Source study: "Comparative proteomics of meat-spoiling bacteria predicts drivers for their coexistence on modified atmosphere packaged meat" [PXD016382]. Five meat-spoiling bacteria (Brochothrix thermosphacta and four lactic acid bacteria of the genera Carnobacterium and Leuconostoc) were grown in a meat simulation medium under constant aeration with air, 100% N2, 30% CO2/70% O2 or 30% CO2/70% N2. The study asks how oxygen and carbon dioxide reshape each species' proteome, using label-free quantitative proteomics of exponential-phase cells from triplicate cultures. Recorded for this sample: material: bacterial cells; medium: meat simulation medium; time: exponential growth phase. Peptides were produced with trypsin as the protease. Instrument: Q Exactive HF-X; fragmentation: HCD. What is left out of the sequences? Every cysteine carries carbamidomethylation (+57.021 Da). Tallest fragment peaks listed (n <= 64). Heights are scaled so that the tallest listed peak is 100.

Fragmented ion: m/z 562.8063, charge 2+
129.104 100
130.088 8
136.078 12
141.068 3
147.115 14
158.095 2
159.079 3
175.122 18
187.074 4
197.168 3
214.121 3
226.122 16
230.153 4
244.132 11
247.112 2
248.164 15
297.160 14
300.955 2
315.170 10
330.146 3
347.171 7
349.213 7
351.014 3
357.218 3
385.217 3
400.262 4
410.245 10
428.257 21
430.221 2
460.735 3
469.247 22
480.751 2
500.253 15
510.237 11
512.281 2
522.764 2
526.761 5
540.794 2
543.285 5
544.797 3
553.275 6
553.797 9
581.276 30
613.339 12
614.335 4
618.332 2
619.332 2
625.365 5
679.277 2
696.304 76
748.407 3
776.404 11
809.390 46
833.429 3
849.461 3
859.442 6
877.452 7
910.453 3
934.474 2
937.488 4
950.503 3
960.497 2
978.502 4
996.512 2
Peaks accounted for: 129.10: y1-H2O, 130.09: y1-NH3, 136.08: Imm-Y, 147.12: y1, 230.15: y2-H2O, 248.16: y2, 349.21: y3, 430.22: b7-H2O++, 480.75: b8-H2O++, 500.25: b4, 512.28: y4, 553.80: precursor-H2O++, 613.34: b5, 625.37: y5, 748.41: a6, 776.40: b6, 849.46: a7, 859.44: b7-H2O, 877.45: b7, 950.50: y8-H2O, 960.50: b8-H2O, 978.50: b8
Proposed sequence: RVEDIYTTK
Certainty: 0.99
Molecular formula: C49H81N13O17; Monoisotopic mass: 1123.5873 Da; Mass error: +9.5 ppm; Protein: Protein translocase subunit SecA (secA, A0AAW9JZ44); Measured neutral mass: 1123.598 Da